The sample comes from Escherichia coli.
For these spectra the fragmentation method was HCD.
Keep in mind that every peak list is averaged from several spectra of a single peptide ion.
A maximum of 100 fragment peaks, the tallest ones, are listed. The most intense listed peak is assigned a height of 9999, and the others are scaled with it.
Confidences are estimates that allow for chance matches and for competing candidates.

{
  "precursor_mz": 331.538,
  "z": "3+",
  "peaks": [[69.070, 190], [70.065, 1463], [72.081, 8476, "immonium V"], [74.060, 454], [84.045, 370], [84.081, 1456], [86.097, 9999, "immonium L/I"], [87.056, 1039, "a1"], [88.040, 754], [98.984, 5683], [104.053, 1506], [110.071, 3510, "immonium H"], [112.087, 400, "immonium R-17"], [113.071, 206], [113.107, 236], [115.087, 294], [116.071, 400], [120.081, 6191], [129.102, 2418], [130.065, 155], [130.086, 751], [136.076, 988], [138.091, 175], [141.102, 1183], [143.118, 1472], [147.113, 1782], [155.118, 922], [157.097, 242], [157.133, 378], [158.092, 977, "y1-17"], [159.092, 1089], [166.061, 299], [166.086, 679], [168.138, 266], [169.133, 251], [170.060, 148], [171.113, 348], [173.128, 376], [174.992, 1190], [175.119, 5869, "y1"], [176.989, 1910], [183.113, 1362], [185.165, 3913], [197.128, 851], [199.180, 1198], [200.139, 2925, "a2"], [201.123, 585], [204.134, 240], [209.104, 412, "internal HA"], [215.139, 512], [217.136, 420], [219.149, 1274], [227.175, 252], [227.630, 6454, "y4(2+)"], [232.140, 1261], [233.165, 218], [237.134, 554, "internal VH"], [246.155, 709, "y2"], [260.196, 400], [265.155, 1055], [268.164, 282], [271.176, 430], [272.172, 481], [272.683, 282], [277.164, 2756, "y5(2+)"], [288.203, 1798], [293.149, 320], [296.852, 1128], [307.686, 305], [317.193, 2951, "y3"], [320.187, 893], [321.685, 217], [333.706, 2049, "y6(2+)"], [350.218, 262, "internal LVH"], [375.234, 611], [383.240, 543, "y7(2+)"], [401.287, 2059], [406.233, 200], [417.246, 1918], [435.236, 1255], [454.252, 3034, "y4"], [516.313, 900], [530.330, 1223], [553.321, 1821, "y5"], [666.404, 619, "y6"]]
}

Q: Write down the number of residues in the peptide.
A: Its length is 9 residues.

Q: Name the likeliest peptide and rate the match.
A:
- NLVLVHAAR [secure]

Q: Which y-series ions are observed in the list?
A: y1, y2, y3, y4, y5, y6 and y7.